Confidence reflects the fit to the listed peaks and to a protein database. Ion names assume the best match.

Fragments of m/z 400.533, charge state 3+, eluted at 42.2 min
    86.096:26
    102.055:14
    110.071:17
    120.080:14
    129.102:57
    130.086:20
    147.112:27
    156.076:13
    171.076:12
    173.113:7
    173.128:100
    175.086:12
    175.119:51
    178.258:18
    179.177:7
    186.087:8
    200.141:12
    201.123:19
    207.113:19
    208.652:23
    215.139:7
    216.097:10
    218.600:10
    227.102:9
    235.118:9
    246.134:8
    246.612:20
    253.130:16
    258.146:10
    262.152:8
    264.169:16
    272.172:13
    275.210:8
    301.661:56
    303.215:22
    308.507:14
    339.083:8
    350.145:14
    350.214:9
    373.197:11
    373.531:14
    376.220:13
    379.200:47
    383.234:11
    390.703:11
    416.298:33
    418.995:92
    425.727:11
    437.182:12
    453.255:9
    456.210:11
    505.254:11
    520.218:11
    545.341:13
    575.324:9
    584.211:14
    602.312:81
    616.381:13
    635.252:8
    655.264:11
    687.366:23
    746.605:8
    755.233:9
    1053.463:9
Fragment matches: 175.119 -> y1 +R, 303.215 -> y2 +K, 416.298 -> y3 +L, 208.652 -> y3(2+), 545.341 -> y4 +E, 616.381 -> y5 +A, 425.727 -> y7(2+) +SM(ox), 350.145 -> b3 +(pyro)-QTH, 437.182 -> b4 +S, 584.211 -> b5 +M(ox), 200.141 -> y3-17(2+), 264.169 -> y4-18(2+), 520.218 -> b5-64, 379.200 -> prec-64(3+), 86.096 -> immonium L/I, 102.055 -> immonium E, 110.071 -> immonium H
Proposed peptides:
1. (pyro)-QTHSM(ox)AELKR (99%)
Elemental formula: C49H82N16O17S; Backbone bonds with an ion: 7 of 9; Precursor neutral mass: 1198.577 Da

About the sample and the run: Experimental condition: organism: Saccharomyces cerevisiae. enzyme=trypsin. Fragmentation was done with HCD.